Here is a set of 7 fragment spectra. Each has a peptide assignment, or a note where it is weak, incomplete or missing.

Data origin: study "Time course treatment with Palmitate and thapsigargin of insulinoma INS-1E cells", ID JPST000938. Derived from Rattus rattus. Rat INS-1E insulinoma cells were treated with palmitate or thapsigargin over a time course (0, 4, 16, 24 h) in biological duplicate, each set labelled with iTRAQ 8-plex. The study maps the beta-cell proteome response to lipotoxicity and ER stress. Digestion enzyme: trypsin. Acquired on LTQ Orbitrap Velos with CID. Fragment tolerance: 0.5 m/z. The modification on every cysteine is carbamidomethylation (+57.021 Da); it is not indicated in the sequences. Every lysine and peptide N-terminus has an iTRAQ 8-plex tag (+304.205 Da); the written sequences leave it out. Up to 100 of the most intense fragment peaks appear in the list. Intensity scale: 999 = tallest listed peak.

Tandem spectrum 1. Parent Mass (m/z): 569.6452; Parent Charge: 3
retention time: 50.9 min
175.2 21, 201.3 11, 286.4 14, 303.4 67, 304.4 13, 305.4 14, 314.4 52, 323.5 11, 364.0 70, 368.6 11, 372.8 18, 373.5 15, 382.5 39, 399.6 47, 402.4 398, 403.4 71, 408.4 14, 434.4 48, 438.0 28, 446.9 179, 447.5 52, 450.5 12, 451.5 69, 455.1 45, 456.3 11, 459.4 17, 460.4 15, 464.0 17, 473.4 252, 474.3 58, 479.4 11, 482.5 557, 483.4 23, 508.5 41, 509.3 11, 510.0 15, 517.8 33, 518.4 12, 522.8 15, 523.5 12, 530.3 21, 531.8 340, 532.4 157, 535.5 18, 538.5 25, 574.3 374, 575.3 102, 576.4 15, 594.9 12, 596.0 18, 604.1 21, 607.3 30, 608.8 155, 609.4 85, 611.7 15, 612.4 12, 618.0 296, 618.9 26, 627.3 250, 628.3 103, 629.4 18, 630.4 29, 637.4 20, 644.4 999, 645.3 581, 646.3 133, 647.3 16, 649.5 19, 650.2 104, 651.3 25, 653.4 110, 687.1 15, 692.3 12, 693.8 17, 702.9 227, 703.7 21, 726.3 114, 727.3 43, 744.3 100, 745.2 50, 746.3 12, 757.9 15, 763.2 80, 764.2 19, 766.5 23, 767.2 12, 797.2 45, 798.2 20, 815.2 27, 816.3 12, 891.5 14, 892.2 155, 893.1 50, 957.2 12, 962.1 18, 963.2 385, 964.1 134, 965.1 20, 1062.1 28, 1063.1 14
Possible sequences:
  ETDLEAVATAVQR (prob. 0.99)
Elemental formula: C65[13C]7H123N20[15N]O26 | Calculated monoisotopic mass: 1705.9153 Da | Stretches of unproven order: T2-D3, Q12-R13
Fragment matches: y3 +VQR = 402.4, y5 +TA = 574.3, y7 +VA = 744.3, y8 +A = 815.2, y12(2+) = 637.4, b3 +ETD = 650.2, b4 +L = 763.2, b5 +E = 892.2, b5(2+) = 446.9, b6 +A = 963.2, b6(2+) = 482.5, b7(2+) +V = 531.8, b9(2+) +AT = 618.0, b10(2+) +A = 653.4, b11(2+) +V = 702.9, y6-18 = 627.3, y7-18 = 726.3, b9-18(2+) = 608.8, b10-18(2+) = 644.4, y3 iso1 = 403.4, y5 iso1 = 575.3, y6-18 iso1 = 628.3, b3 iso1 = 651.3, y7-18 iso1 = 727.3, b4 iso1 = 764.2, y8 iso1 = 816.3, b5 iso1 = 893.1, b6 iso1 = 964.1

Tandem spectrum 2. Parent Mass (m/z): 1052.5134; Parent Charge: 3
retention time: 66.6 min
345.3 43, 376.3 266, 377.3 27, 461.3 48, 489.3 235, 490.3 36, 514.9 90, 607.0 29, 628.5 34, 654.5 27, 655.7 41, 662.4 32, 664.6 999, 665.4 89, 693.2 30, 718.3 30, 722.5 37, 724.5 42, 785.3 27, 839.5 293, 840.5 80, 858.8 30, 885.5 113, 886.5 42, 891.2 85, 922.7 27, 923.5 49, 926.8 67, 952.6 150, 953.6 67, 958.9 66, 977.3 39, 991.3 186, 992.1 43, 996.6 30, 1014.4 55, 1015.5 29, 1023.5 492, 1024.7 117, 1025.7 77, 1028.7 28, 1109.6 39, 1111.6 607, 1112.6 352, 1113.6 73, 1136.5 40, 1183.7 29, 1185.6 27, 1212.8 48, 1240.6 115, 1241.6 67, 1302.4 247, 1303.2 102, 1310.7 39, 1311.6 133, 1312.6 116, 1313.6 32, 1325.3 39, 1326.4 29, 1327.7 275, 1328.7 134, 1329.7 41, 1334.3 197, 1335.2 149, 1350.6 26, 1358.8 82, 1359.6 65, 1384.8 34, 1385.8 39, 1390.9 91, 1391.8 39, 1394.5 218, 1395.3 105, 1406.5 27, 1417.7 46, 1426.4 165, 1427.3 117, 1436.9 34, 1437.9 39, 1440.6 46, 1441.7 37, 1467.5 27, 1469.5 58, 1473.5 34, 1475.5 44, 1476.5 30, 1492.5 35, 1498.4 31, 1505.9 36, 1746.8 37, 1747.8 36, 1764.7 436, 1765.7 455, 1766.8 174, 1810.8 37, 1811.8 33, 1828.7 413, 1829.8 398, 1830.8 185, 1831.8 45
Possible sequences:
  ALPNGRDALDGPSM(+15.99)EAEPEYTFEGLR (prob. 0.99)
Elemental formula: C129[13C]7H211N36[15N]O47S | Calculated monoisotopic mass: 3154.5184 Da | Stretches of unproven order: P3-D7, A8-L9, P12-M14, P18-Y20, T21-E23, G24-R26
Fragment matches: y3 +GLR = 345.3, y6 +TFE = 722.5, y9 +PEY = 1111.6, y10 +E = 1240.6, y11 +A = 1311.6, y12 +E = 1440.6, y16 = 1828.7, y24(2+) = 1334.3, y25(2+) +L = 1390.9, b1 +A = 376.3, b2 +L = 489.3, b7(2+) = 514.9, b9 +AL = 1212.8, b10 +D = 1327.7, b10(2+) = 664.6, b11 +G = 1384.8, b17(2+) = 1023.5, y8-18 = 996.6, y16-18 = 1810.8, b10-17 = 1310.7, a2 = 461.3, y7 or a6 = 885.5, b1 iso1 = 377.3, b2 iso1 = 490.3, y9 iso1 = 1112.6, y10 iso1 = 1241.6, y11 iso1 = 1312.6, b10 iso1 = 1328.7, y12 iso1 = 1441.7, y16 iso1 = 1829.8

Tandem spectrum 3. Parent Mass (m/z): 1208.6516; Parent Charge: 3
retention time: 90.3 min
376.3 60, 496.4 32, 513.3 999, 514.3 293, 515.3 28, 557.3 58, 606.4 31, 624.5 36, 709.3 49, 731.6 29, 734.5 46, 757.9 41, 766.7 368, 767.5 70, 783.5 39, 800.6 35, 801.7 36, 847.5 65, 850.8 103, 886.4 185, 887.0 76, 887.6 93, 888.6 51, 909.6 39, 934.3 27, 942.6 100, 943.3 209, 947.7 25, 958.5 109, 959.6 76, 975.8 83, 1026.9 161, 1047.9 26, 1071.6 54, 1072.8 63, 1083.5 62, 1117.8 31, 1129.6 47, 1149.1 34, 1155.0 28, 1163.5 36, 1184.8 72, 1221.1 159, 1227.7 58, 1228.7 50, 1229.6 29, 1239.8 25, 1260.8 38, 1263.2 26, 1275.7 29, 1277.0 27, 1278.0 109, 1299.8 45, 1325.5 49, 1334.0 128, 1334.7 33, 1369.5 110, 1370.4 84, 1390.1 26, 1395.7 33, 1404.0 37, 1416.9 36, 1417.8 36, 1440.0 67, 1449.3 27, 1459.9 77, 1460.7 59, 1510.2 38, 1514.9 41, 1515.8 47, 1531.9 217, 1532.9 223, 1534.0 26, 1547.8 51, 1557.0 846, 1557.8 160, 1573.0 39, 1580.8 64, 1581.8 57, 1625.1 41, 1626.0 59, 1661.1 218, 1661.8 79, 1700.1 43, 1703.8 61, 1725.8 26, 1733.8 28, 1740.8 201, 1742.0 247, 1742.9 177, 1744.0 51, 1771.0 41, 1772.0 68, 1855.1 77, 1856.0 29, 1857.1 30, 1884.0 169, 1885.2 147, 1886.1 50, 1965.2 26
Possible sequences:
  ATEQLQTALRDPAALPALCDLLASATDPQIR (prob. 0.99)
Elemental formula: C149[13C]7H263N44[15N]O51S | Calculated monoisotopic mass: 3622.9295 Da | Stretches of unproven order: T2-E3, Q6-L9, P12-A13, P16-A17, L18-C19, S24-D27, P28-R31
Fragment matches: y4 = 513.3, y8 = 887.6, y9 +A = 958.5, y10 +L = 1071.6, y12 +DL = 1299.8, y16 = 1740.8, y30(2+) = 1625.1, b1 +A = 376.3, b3 +TE = 606.4, b4 +Q = 734.5, b5 +L = 847.5, b9 = 1260.8, b10 +R = 1416.9, b11 +D = 1531.9, b11(2+) = 766.7, b13 +PA = 1700.1, b14 +A = 1771.0, b14(2+) = 886.4, b15 +L = 1884.0, b15(2+) = 942.6, b17(2+) +PA = 1026.9, b20(2+) +LCD = 1221.1, b22(2+) +LL = 1334.0, b23(2+) +A = 1369.5, b8-18 = 1129.6, b11-17 = 1514.9, y4 iso1 = 514.3, y8 iso1 = 888.6, y9 iso1 = 959.6, b10 iso1 = 1417.8, b11-17 iso1 = 1515.8, b11 iso1 = 1532.9, y16 iso1 = 1742.0

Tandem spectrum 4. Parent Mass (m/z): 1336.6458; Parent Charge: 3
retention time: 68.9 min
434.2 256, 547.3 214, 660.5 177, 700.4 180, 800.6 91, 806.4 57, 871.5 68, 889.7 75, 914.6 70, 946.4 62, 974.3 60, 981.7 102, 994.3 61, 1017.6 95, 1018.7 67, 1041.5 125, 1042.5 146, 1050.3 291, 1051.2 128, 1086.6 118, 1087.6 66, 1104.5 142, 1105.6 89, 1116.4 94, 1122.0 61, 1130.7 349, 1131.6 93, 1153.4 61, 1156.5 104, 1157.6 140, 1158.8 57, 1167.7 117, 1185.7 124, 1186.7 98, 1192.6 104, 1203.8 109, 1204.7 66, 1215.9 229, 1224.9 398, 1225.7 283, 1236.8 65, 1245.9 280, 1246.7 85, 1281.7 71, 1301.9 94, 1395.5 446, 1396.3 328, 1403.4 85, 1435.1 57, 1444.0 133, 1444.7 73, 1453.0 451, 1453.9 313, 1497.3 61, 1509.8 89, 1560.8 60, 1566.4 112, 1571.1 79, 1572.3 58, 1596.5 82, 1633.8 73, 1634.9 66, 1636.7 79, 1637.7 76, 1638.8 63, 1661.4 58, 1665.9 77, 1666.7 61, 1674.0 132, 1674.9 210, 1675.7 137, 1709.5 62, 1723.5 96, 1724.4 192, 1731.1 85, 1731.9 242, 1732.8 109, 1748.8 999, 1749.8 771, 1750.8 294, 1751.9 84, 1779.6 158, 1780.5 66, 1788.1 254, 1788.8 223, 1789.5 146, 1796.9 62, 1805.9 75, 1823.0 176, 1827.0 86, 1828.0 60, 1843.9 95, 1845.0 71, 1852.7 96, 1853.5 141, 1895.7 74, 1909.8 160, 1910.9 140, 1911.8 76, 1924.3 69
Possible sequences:
  EILGTAQSVGCNVDGRHPHDIIDDINSGAVECPAS (prob. 0.99)
Elemental formula: C159[13C]7H267N50[15N]O60S2 | Calculated monoisotopic mass: 4006.9056 Da | Stretches of unproven order: E1-I2, G4-Q7, S8-V9, G10-V13, P18-H19, I21-D23, I25-N26, S27-A29, E31-C32, P33-A34
Fragment matches: y11 = 1104.5, y15 = 1560.8, y16 +D = 1675.7, y18 +PH = 1909.8, y21(2+) +GRH = 1130.7, y26(2+) = 1403.4, y32(2+) = 1674.9, b2 +EI = 547.3, b3 +L = 660.5, b7 = 1017.6, b9 +SV = 1203.8, b13 = 1633.8, b14 +D = 1748.8, b15 +G = 1805.9, b16(2+) +R = 981.7, b17(2+) +H = 1050.3, b20(2+) +PHD = 1224.9, b23(2+) +IID = 1395.5, b26(2+) +DIN = 1566.4, b29(2+) +SGA = 1674.0, b29(3+) = 1116.4, b30(2+) +V = 1723.5, b32(3+) +EC = 1245.9, b34(3+) +PA = 1301.9, y10-17 = 974.3, y18-18(2+) = 946.4, b6-18 = 871.5, b8-18 = 1086.6, b9-18 = 1185.7, b15-17 = 1788.8, b1 or y4 = 434.2, b17(3+) or b4-17 = 700.4, b17-17(2+) or b17-18(2+) = 1041.5, b31(3+) or y34(3+) = 1192.6, b24(2+) or y27(2+) = 1453.0, b31(2+) or y34(2+) = 1788.1, b7 iso1 = 1018.7, y11 iso1 = 1105.6, b9-18 iso1 = 1186.7, b9 iso1 = 1204.7, b13 iso1 = 1634.9, b14 iso1 = 1749.8, y18 iso1 = 1910.9

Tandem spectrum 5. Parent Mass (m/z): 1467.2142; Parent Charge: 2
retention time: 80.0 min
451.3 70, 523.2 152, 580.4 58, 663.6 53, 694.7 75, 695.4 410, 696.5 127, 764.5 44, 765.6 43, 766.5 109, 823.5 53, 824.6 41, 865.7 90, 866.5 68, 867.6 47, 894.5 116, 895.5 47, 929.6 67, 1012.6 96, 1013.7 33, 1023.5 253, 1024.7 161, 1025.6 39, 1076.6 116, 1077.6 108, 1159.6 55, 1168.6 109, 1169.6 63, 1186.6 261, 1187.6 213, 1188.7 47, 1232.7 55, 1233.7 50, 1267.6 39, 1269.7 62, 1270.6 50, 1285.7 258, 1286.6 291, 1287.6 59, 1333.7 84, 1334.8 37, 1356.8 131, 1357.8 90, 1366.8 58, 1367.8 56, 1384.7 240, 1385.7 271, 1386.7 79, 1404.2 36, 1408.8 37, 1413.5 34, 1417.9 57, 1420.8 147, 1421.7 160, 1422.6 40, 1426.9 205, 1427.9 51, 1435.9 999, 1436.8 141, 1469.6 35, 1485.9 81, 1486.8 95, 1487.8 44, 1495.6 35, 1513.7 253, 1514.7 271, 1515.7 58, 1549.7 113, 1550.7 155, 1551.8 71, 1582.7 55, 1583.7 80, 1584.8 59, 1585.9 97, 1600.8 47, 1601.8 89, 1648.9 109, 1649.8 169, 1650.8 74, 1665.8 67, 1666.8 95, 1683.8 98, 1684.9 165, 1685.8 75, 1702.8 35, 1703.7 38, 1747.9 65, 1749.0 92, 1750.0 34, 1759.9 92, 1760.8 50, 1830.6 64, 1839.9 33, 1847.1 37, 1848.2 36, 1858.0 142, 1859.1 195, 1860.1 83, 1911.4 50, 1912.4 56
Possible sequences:
  WGDAGAEYVMESTGVFTTM(+15.99)EK (prob. 0.80)
  WGDAGAEYMVESTGVFTTM(+15.99)EK (prob. 0.10)
Fragment matches for the first candidate: y1 +K = 451.3, y2 +E = 580.4, y5 +TTM(+15.99) = 929.6, y6 +F = 1076.6, y8 +GV = 1232.7, y9 +T = 1333.7, y10 +S = 1420.8, y11 +E = 1549.7, b3 +WGD = 663.6, b10 = 1384.7, b11 +E = 1513.7, b12 +S = 1600.8, b15 +TGV = 1858.0, y11-18(2+) = 766.5, b10-18 = 1366.8, b11-18 = 1495.6, b12-18 = 1582.7, b13-18 = 1683.8, b15-18 = 1839.9, y8 iso1 = 1233.7, y9 iso1 = 1334.8, b10-18 iso1 = 1367.8, y10 iso1 = 1421.7, b11 iso1 = 1514.7, b15 iso1 = 1859.1

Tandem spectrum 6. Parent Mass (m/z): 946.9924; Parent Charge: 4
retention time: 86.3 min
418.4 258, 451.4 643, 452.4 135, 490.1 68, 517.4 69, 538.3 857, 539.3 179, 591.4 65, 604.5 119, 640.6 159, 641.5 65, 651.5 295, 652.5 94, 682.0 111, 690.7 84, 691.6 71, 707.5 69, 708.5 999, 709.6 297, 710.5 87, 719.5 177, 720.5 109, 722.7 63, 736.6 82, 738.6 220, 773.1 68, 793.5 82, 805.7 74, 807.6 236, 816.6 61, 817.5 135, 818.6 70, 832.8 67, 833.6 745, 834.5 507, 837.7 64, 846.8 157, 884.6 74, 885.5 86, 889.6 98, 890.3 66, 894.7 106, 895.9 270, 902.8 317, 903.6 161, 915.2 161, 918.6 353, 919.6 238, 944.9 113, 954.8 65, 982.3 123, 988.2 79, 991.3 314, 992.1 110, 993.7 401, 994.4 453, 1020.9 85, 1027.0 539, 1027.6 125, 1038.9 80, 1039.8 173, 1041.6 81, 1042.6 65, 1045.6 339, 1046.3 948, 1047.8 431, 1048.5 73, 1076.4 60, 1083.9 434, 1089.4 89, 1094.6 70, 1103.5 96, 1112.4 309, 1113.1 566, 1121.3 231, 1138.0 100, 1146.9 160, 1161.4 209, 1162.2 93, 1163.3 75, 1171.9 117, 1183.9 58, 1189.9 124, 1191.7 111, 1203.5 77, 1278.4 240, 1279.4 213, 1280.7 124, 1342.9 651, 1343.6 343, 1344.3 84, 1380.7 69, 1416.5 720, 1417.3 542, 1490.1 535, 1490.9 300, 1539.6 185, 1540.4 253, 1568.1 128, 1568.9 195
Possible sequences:
  IVEM(+15.99)GDENATLDGTDVLFTGREFFVGLSK (prob. 0.99)
Elemental formula: C154[13C]14H266N40[15N]2O54S | Calculated monoisotopic mass: 3783.9491 Da | Stretches of unproven order: E3-M4, G5-E7, N8-T10, T14-V16, G20-R21
Fragment matches: y1 +K = 451.4, y2 +S = 538.3, y3 +L = 651.5, y4 +G = 708.5, y5 +V = 807.6, y6 +F = 954.8, y10(2+) = 722.7, y11(2+) +T = 773.1, y12(2+) +F = 846.8, y16(3+) = 707.5, y17(2+) +G = 1089.4, y18(2+) +D = 1146.9, y19(2+) +L = 1203.5, b1 +I = 418.4, b2 +V = 517.4, b4 +EM(+15.99) = 793.5, b7 +GDE = 1094.6, b10 +NAT = 1380.7, b16(2+) = 991.3, b17(2+) +L = 1047.8, b18(2+) +F = 1121.3, b19(2+) +T = 1171.9, b21(2+) +GR = 1278.4, b22(2+) +E = 1342.9, b23(2+) +F = 1416.5, b24(2+) +F = 1490.1, b25(2+) +V = 1539.6, b26(2+) +G = 1568.1, b18-18(2+) = 1112.4, y1 iso1 = 452.4, y2 iso1 = 539.3, y3 iso1 = 652.5, y4 iso1 = 709.6

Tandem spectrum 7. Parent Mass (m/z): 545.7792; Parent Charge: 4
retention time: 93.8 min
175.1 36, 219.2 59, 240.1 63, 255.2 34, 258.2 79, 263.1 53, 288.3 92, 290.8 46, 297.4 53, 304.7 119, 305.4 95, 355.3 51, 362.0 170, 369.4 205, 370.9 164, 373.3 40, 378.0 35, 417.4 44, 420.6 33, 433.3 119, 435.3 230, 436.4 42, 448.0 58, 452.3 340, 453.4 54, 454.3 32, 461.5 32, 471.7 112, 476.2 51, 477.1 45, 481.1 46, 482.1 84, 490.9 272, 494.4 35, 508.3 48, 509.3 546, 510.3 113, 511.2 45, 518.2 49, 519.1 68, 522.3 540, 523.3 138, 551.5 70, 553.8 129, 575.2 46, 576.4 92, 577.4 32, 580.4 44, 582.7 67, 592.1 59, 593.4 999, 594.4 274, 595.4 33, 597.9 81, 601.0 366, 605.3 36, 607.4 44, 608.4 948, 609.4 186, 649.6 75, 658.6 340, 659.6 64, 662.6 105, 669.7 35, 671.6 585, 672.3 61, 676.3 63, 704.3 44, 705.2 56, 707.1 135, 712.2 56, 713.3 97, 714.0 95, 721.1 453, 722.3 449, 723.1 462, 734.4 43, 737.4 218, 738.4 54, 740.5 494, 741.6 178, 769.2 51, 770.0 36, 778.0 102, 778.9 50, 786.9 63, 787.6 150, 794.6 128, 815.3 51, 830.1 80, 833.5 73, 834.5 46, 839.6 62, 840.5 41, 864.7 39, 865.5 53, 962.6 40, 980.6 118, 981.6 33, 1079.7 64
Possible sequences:
  FGVEQDVDM(+15.99)VFASFIR (prob. 0.99)
Elemental formula: C92[13C]7H150N23[15N]O29S | Calculated monoisotopic mass: 2179.0926 Da | Stretches of unproven order: none
Fragment matches: y1 +R = 175.1, y2 +I = 288.3, y3 +F = 435.3, y4 +S = 522.3, y5 +A = 593.4, y6 +F = 740.5, y6(2+) = 370.9, y7 +V = 839.6, y9(2+) +DM(+15.99) = 551.5, y10(2+) +V = 601.0, y11(2+) +D = 658.6, y13(2+) +EQ = 786.9, b1 +F = 452.3, b2 +G = 509.3, b3 +V = 608.4, b3(2+) = 304.7, b4 +E = 737.4, b4(2+) = 369.4, b5 +Q = 865.5, b5(2+) = 433.3, b6 +D = 980.6, b6(2+) = 490.9, b7 +V = 1079.7, b8(2+) +D = 597.9, b9(2+) +M(+15.99) = 671.6, b10(2+) +V = 721.1, b11(2+) +F = 794.6, y5-17 = 576.4, y13-18(2+) = 778.0, b9-18(2+) = 662.6, a3 = 580.4, y3 iso1 = 436.4, b1 iso1 = 453.4, b2 iso1 = 510.3, y4 iso1 = 523.3, y5-17 iso1 = 577.4, y5 iso1 = 594.4, b3 iso1 = 609.4, b4 iso1 = 738.4, y6 iso1 = 741.6, y7 iso1 = 840.5, b6 iso1 = 981.6